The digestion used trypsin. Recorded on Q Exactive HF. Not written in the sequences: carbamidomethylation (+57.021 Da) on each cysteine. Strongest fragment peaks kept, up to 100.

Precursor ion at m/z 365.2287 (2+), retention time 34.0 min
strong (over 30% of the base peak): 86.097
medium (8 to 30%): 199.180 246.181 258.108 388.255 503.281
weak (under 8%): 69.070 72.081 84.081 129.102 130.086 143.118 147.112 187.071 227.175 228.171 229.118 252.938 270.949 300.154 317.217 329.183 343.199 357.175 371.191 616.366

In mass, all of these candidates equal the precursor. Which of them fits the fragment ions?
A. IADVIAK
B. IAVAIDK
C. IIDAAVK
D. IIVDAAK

Which one? C, IIDAAVK. How many b and y ions does each candidate match? 3 for A, 2 for B, 7 for C and 4 for D.

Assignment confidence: confident
Ions assigned:
immonium V 72.081
immonium K-NH3 84.081
immonium L/I 86.097
y1-H2O 129.102
y1-NH3 130.086
y1 147.112
int(DA) 187.071
a2 199.180
b2 227.175
y2-H2O 228.171
int(ID) 229.118
y2 246.181
int(DAA) 258.108
int(IDA) 300.154
y3 317.217
int(DAAV) 357.175
int(IDAA) 371.191
y4 388.255
y5 503.281
y6 616.366